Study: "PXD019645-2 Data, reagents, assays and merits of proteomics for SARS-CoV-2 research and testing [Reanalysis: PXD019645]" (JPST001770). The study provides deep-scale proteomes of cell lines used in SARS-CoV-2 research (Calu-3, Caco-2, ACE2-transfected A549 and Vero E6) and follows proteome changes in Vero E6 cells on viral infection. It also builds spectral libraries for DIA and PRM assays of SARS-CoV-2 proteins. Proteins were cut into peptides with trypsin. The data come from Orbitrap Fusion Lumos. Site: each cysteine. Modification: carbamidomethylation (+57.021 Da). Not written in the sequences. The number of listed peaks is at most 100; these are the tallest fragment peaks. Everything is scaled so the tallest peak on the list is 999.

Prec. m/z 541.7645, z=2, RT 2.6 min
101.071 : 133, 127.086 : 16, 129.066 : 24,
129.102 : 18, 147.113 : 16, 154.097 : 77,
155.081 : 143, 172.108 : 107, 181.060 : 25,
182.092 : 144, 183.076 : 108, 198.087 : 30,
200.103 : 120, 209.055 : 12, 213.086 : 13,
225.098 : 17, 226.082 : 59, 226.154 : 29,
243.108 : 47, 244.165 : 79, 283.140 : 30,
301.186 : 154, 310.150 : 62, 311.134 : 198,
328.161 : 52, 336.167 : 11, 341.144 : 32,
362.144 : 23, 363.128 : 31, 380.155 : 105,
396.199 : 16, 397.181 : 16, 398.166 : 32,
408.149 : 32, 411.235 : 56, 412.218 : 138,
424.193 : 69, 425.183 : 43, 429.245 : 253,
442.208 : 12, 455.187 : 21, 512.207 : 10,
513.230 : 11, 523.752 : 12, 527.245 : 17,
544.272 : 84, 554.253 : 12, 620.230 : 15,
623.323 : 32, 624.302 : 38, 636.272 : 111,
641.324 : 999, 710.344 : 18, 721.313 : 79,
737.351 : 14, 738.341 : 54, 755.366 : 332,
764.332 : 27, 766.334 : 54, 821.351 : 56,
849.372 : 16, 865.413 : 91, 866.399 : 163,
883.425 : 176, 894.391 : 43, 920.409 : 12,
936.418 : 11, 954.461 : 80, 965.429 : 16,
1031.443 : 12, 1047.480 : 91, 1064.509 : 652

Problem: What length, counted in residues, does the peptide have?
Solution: Residue count: 10.

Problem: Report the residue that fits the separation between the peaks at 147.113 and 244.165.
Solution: Spacing 97.052 -> proline (P), residue mass 97.053.

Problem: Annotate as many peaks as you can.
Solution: 101.071 is a1 | 127.086 is internal-GP-CO | 129.102 is y1-H2O | 147.113 is y1 | 155.081 is internal-GP | 172.108 is a2 | 182.092 is b2-H2O | 183.076 is b2-NH3 | 200.103 is b2 | 213.086 is internal-PD | 226.154 is y2-H2O | 243.108 is internal-QN | 244.165 is y2 | 283.140 is internal-QGP | 301.186 is y3 | 310.150 is b3-H2O | 311.134 is b3-NH3 | 328.161 is b3 | 341.144 is internal-PDQ | 398.166 is internal-PDQG | 411.235 is y4-H2O | 412.218 is y4-NH3 | 424.193 is b4-H2O | 429.245 is y4 | 442.208 is b4 | 455.187 is internal-QNPD | 527.245 is y5-NH3 | 544.272 is y5 | 624.302 is y6-NH3 | 636.272 is b6-H2O | 641.324 is y6 | 737.351 is y7-H2O | 738.341 is y7-NH3 | 755.366 is y7 | 764.332 is b7-H2O | 821.351 is b8-H2O | 865.413 is y8-H2O | 866.399 is y8-NH3 | 883.425 is y8 | 936.418 is b9 | 954.461 is y9

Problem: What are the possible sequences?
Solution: QAQNPDQGPK [high]

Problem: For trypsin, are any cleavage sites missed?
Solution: Zero.

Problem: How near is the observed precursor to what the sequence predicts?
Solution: The calculated m/z is 541.7649, so the error is -0.7 ppm.

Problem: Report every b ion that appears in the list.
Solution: b2, b3, b4 and b9.

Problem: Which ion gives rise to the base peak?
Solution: You are looking at y6 at m/z 641.324, which corresponds to the last 6 residues (PDQGPK), charge 1+.